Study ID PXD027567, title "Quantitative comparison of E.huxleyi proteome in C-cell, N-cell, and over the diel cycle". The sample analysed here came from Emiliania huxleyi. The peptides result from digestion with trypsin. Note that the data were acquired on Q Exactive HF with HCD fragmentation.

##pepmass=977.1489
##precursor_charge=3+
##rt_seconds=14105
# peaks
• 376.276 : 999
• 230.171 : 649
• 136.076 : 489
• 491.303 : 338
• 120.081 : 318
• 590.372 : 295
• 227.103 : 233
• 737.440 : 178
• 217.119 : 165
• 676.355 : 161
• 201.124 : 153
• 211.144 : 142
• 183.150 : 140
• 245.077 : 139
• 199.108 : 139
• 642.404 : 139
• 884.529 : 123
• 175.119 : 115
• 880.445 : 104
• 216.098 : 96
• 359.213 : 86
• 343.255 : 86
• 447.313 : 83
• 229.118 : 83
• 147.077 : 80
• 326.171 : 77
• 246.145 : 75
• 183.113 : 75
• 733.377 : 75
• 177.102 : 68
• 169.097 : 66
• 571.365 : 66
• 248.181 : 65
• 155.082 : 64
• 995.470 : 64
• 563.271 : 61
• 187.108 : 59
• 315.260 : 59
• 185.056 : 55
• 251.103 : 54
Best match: [TMT6plex]-EM[Oxidation]GLGFDEADLDYYTNLFVDK[TMT6plex] [0.99]
Mods: a TMT 6/10/11-plex tag on the N-terminus, oxidation on M2 and a TMT 6/10/11-plex tag on K21; Elemental formula: C127[13C]8H199N25[15N]2O43S; Monoisotopic mass: 2928.4145 Da; Explained intensity: 66%; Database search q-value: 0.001; Species: Emiliania huxleyi; Observed mass: 2928.425 Da
Identified fragments:
120.081 → imm. F
136.076 → imm. Y
201.124 → int(DL-CO)
216.098 → int(TN)
229.118 → int(DL)
230.171 → whole tag
245.077 → int(DE)
359.213 → b1
376.276 → y1
491.303 → y2
563.271 → b3
590.372 → y3
676.355 → b4
733.377 → b5
737.440 → y4
880.445 → b6
995.470 → b7